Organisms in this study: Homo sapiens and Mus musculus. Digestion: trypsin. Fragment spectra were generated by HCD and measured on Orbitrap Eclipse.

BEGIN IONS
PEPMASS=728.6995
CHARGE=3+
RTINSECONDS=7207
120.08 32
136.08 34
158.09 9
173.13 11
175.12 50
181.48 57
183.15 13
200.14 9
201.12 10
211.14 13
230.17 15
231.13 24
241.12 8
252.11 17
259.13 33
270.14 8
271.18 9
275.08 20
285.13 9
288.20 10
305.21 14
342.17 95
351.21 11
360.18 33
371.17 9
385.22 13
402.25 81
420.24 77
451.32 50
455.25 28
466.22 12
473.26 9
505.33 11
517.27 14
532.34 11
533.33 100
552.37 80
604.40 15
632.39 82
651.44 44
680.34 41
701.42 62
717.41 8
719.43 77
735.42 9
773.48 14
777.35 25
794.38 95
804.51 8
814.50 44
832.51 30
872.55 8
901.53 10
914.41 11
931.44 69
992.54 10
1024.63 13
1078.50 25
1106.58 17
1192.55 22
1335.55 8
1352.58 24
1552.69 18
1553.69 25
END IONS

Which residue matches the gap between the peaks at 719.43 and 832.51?
The difference is 113.08, which corresponds to leucine or isoleucine (L/I), residue mass 113.08.

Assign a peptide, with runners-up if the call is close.
(tmtpro)-DLVSLC(cam)NFHNYDNLR
P(correct): 99%

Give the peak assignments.
immonium F = 120.08; immonium Y = 136.08; y1-NH3 = 158.09; int(SL-CO) = 173.13; y1 = 175.12; int(SL) = 201.12; int(HN) = 252.11; y2-NH3 = 271.18; int(C(cam)N) = 275.08; int(FH) = 285.13; y2 = 288.20; tag ion = 305.21; y3-NH3 = 385.22; y3 = 402.25; b1 = 420.24; y7++ = 466.22; a2 = 505.33; y4 = 517.27; b2 = 533.33; a3 = 604.40; b3 = 632.39; y5 = 680.34; b4-H2O = 701.42; b4 = 719.43; y6-NH3 = 777.35; y6 = 794.38; a5 = 804.51; b5-H2O = 814.50; b5 = 832.51; y7-NH3 = 914.41; y7 = 931.44; b6 = 992.54; y8 = 1078.50; b7 = 1106.58; y9 = 1192.55; y10-NH3 = 1335.55; y10 = 1352.58; y12 = 1552.69; y12 M+1 = 1553.69

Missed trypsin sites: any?
Zero missed sites.

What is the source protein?
Glutaminase kidney isoform, mitochondrial (GLS, O94925, Homo sapiens), residues 520 to 534 (shared; other genes: 1).

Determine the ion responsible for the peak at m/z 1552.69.
The peak at m/z 1552.69 is assigned to y12, which represents the last 12 residues (SLCNFHNYDNLR), charge 1+.